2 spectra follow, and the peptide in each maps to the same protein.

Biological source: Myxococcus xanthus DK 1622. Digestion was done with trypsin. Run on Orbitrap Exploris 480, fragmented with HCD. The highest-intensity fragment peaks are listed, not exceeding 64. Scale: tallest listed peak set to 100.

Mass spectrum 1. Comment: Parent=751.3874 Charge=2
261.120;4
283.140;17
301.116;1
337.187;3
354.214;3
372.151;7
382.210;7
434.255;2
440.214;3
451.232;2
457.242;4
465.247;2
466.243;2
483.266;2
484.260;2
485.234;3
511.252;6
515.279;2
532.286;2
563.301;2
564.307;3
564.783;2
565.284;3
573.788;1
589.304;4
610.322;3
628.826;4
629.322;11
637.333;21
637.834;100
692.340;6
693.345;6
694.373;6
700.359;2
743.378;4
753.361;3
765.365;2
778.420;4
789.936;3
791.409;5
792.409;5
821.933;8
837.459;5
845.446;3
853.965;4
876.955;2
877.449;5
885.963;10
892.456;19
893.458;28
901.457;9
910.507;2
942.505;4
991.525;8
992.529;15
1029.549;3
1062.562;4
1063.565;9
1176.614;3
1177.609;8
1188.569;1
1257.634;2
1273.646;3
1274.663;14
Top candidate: DLPNAVTVEEMRK - 0.99
Ions assigned:
261.120;4 [none]
283.140;17 [internal PNA]
301.116;1 [none]
337.187;3 [none]
354.214;3 [none]
372.151;7 [none]
382.210;7 [internal PNAV]
434.255;2 [y3]
440.214;3 [b4]
451.232;2 [none]
457.242;4 [none]
465.247;2 [none]
466.243;2 [none]
483.266;2 [none]
484.260;2 [none]
485.234;3 [none]
511.252;6 [b5]
515.279;2 [none]
532.286;2 [none]
563.301;2 [y4]
564.307;3 [none]
564.783;2 [none]
565.284;3 [none]
573.788;1 [none]
589.304;4 [none]
610.322;3 [b6]
628.826;4 [none]
629.322;11 [none]
637.333;21 [y11^2+]
637.834;100 [none]
692.340;6 [y5]
693.345;6 [none]
694.373;6 [none]
700.359;2 [none]
743.378;4 [none]
753.361;3 [none]
765.365;2 [none]
778.420;4 [none]
789.936;3 [none]
791.409;5 [y6]
792.409;5 [none]
821.933;8 [none]
837.459;5 [none]
845.446;3 [none]
853.965;4 [none]
876.955;2 [none]
877.449;5 [none]
885.963;10 [none]
892.456;19 [y7]
893.458;28 [none]
901.457;9 [none]
910.507;2 [none]
942.505;4 [none]
991.525;8 [y8]
992.529;15 [none]
1029.549;3 [none]
1062.562;4 [y9]
1063.565;9 [none]
1176.614;3 [y10]
1177.609;8 [none]
1188.569;1 [none]
1257.634;2 [none]
1273.646;3 [none]
1274.663;14 [none]

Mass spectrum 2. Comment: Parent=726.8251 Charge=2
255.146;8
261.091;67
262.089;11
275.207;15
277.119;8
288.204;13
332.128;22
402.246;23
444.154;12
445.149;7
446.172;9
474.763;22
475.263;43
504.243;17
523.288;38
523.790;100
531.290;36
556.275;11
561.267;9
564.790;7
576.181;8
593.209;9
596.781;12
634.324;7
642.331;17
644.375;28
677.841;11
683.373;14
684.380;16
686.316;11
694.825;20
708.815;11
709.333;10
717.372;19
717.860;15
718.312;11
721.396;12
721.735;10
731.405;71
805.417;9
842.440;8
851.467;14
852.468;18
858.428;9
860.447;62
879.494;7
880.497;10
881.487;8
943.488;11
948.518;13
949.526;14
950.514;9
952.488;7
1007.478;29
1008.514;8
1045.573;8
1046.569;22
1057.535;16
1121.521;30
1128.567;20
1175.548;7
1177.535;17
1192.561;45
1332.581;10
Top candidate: MEANM(+15.99)ESLENLR - 0.99
Ions assigned:
255.146;8 [none]
261.091;67 [b2]
262.089;11 [none]
275.207;15 [none]
277.119;8 [none]
288.204;13 [y2]
332.128;22 [b3]
402.246;23 [y3]
444.154;12 [none]
445.149;7 [none]
446.172;9 [b4]
474.763;22 [none]
475.263;43 [none]
504.243;17 [y8^2+]
523.288;38 [none]
523.790;100 [none]
531.290;36 [y4]
556.275;11 [none]
561.267;9 [y9^2+]
564.790;7 [y10-64^2+]
576.181;8 [b5-17]
593.209;9 [b5]
596.781;12 [y10^2+]
634.324;7 [none]
642.331;17 [none]
644.375;28 [y5]
677.841;11 [none]
683.373;14 [none]
684.380;16 [none]
686.316;11 [none]
694.825;20 [precursor-64^2+]
708.815;11 [none]
709.333;10 [none]
717.372;19 [none]
717.860;15 [none]
718.312;11 [precursor-17^2+]
721.396;12 [none]
721.735;10 [none]
731.405;71 [y6]
805.417;9 [none]
842.440;8 [y7-18]
851.467;14 [none]
852.468;18 [none]
858.428;9 [none]
860.447;62 [y7]
879.494;7 [none]
880.497;10 [none]
881.487;8 [none]
943.488;11 [y8-64]
948.518;13 [none]
949.526;14 [none]
950.514;9 [none]
952.488;7 [none]
1007.478;29 [y8]
1008.514;8 [none]
1045.573;8 [none]
1046.569;22 [none]
1057.535;16 [y9-64]
1121.521;30 [y9]
1128.567;20 [y10-64]
1175.548;7 [y10-17]
1177.535;17 [none]
1192.561;45 [y10]
1332.581;10 [none]

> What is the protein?
Mutual gliding-motility protein MglA (mglA, Q1DB04).

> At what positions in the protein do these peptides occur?
MEANMESLENLR (110-121), DLPNAVTVEEMRK (144-156).

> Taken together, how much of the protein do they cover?
That is 25 of 195 residues, so 13%.